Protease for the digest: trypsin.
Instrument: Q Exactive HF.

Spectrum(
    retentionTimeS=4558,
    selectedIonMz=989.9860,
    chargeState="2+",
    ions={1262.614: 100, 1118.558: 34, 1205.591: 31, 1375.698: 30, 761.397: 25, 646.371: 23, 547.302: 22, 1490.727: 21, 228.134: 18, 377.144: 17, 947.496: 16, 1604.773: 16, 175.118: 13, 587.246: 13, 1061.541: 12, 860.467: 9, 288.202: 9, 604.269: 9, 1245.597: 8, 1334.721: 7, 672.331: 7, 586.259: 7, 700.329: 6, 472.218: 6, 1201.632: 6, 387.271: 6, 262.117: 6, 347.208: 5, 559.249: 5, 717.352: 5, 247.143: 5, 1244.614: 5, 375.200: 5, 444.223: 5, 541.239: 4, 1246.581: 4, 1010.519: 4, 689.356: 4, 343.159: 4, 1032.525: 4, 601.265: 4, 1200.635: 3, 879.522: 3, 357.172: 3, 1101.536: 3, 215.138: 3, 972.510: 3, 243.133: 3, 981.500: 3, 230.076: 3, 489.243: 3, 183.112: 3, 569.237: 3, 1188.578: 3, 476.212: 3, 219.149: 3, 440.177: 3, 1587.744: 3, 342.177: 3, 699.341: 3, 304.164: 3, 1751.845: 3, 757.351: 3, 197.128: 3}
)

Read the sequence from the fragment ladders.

Precursor: m/z 989.9860; charge: 2+; neutral mass: 1977.957 Da.

y ladder, starting at 19.018 for water plus a proton, read from the C-terminus:
y1 175.118: +156.100 = R
y2 288.202: +113.084 = L/I
y3 387.271: +99.069 = V
y4 547.302: +160.031 = C(+57.02)
y5 646.371: +99.069 = V
y6 761.397: +115.026 = D
y7 860.467: +99.070 = V
y8 947.496: +87.029 = S
y9 1061.541: +114.045 = N
y10 1118.558: +57.017 = G
y11 1205.591: +87.033 = S
y12 1262.614: +57.023 = G
y13 1375.698: +113.084 = L/I
y14 1490.727: +115.029 = D
y15 1604.773: +114.046 = N
y16 1751.845: +147.072 = F
From the last y ion up to MH+: 227.12 = a gap, perhaps A + R, or L/I + N, or Q + V

Series: b; read from: N-terminus; start: a proton (1.007):
b? 228.134: +227.127 = a gap, perhaps A + R, or L/I + N, or Q + V
b? 375.200: +147.066 = F
b? 489.243: +114.043 = N
b? 604.269: +115.026 = D
b? 717.352: +113.083 = L/I

So far the sequence reads <227.127>FNDLGSGNSVDVC(cam)VLR, with masses in place of the unread parts. Leu and Ile weigh the same, so both are written L.

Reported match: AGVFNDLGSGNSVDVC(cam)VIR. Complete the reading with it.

Gap 227.127 -> AGV (227.127)
The peptide's calculated mass is 1977.958 Da.

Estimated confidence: high, 99%
Assigned peaks: 175.118 y1, 219.149 int. VF-CO, 228.134 b3, 230.076 int. ND, 247.143 int. VF, 262.117 int. FN, 288.202 y2, 304.164 int. GVF, 343.159 int. NDL, 347.208 a4, 375.200 b4, 377.144 int. FND, 387.271 y3, 472.218 b5-NH3, 476.212 int. VFND, 489.243 b5, 547.302 y4, 586.259 b6-H2O, 587.246 b6-NH3, 604.269 b6, 646.371 y5, 689.356 a7, 699.341 b7-H2O, 700.329 b7-NH3, 717.352 b7, 757.351 b8-NH3, 761.397 y6, 860.467 y7, 947.496 y8, 1061.541 y9, 1101.536 y10-NH3, 1118.558 y10, 1188.578 y11-NH3, 1205.591 y11, 1244.614 y12-H2O, 1245.597 y12-NH3, 1262.614 y12, 1375.698 y13, 1490.727 y14, 1587.744 y15-NH3, 1604.773 y15, 1751.845 y16